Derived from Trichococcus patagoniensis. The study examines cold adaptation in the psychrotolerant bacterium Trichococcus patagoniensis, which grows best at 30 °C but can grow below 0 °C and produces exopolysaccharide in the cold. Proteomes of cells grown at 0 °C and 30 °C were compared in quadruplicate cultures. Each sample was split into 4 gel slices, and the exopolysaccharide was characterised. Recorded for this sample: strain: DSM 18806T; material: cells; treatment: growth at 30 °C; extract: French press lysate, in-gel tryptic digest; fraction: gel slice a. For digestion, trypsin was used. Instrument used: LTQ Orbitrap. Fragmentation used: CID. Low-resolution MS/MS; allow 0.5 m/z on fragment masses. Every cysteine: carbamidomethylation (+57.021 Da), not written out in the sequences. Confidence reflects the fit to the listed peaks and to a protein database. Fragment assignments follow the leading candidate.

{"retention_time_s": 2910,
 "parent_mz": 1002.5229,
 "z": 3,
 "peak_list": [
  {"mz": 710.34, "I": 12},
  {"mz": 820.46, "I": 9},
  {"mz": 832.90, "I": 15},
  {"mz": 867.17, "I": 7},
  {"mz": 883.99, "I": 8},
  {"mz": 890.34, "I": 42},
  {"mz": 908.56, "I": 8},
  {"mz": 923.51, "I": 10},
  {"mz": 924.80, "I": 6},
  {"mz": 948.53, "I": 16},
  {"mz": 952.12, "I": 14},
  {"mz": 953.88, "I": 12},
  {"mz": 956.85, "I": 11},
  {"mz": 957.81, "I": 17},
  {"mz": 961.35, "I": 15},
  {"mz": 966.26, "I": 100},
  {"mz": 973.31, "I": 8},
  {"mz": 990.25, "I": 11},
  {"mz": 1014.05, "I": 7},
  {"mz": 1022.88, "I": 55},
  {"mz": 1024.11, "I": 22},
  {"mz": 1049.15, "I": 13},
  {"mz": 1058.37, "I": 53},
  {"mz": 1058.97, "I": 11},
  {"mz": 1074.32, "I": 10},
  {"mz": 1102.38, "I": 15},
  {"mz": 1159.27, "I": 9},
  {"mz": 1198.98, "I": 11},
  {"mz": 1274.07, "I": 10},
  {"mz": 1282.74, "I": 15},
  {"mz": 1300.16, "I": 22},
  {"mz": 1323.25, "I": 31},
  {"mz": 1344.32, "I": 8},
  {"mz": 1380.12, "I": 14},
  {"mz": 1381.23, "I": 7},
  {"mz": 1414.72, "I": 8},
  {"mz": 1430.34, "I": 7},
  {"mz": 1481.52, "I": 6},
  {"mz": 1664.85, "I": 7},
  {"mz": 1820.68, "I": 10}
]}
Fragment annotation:
890.34	y8
957.81	b18-NH3 2+ or b18-H2O 2+
961.35	y9
966.26	b18 2+
973.31	y18-NH3 2+ or y18-H2O 2+
1014.05	b19-H2O 2+
1022.88	b19 2+
1058.37	b20 2+
1074.32	y10
1102.38	y21 2+
1274.07	b24 2+
1323.25	b25 2+
Match: EYIPAVEAGLRDAM[Oxidation]ENGVLAGYPLVDVK [90%]
Chemical formula: C134H213N33O43S; Calculated monoisotopic mass: 3004.5216 Da; Mass error: +8.4 ppm; Cleavages seen: 6 of 27; Neutral mass: 3004.547 Da; Order taken from the database: E1-E7, A8-V18, G21-L24, D26-K28